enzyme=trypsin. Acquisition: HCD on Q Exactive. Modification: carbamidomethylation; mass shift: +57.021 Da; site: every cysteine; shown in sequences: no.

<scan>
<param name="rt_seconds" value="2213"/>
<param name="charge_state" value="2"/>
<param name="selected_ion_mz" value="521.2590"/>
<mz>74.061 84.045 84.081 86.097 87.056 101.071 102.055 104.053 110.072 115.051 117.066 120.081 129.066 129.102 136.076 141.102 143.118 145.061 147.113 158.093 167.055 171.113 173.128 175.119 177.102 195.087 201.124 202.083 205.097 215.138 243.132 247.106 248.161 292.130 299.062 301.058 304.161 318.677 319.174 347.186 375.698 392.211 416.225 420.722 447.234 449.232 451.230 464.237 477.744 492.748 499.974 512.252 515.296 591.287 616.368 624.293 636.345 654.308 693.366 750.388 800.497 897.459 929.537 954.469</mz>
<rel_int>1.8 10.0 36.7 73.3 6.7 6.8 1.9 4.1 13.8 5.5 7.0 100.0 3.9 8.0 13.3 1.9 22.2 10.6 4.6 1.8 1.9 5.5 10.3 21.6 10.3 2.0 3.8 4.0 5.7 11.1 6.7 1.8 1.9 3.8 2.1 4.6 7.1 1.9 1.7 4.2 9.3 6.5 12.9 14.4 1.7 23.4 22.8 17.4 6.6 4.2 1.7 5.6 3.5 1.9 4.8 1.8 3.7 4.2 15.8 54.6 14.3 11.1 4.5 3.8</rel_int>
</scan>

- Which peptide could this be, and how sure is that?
  - SGFGK(+114.04)FER | almost certain

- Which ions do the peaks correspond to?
  84.045 [E-H2O immonium]; 102.055 [E immonium]; 117.066 [a_2]; 120.081 [F immonium]; 145.061 [b_2]; 158.093 [y_1-NH3]; 175.119 [y_1]; 177.102 [int GF-CO]; 205.097 [int GF]; 292.130 [b_3]; 304.161 [y_2]; 347.186 [y_4²⁺]; 375.698 [y_5²⁺]; 447.234 [int FGK(+114.04)]; 449.232 [y_6²⁺]; 451.230 [y_3]; 477.744 [y_7²⁺]; 512.252 [precursor-H2O²⁺]; 591.287 [b_5]; 693.366 [y_4]; 750.388 [y_5]; 897.459 [y_6]

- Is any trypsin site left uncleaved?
  No, none.